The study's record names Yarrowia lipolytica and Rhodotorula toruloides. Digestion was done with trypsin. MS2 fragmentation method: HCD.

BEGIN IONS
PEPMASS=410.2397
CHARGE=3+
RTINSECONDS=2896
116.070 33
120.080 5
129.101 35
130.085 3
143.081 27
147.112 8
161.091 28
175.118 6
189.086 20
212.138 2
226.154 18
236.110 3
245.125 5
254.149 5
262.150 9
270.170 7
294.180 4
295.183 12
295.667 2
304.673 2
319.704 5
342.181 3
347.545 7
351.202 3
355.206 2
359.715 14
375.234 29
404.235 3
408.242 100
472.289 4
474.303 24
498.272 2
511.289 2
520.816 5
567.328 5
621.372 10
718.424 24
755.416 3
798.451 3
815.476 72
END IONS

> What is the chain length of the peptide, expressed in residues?
It has 11 residues.

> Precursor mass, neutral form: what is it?
A neutral mass of 1227.697 Da follows from (m/z − 1.00728) × 3.

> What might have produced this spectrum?
STPKPPFVLSR
Match confidence: 0.99

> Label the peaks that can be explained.
120.080 imm F | 161.091 a2 | 175.118 y1 | 189.086 b2 | 226.154 int(PK) | 245.125 y2-NH3 | 262.150 y2 | 295.667 b6-H2O²⁺ | 304.673 b6²⁺ | 342.181 int(PPF) | 347.545 y9³⁺ | 351.202 y6-NH3²⁺ | 359.715 y6²⁺ | 375.234 y3 | 404.235 prec-H2O³⁺ | 408.242 y7²⁺ | 472.289 y8²⁺ | 474.303 y4 | 511.289 b5 | 520.816 y9²⁺ | 567.328 int(PKPPF) | 621.372 y5 | 718.424 y6 | 798.451 y7-NH3 | 815.476 y7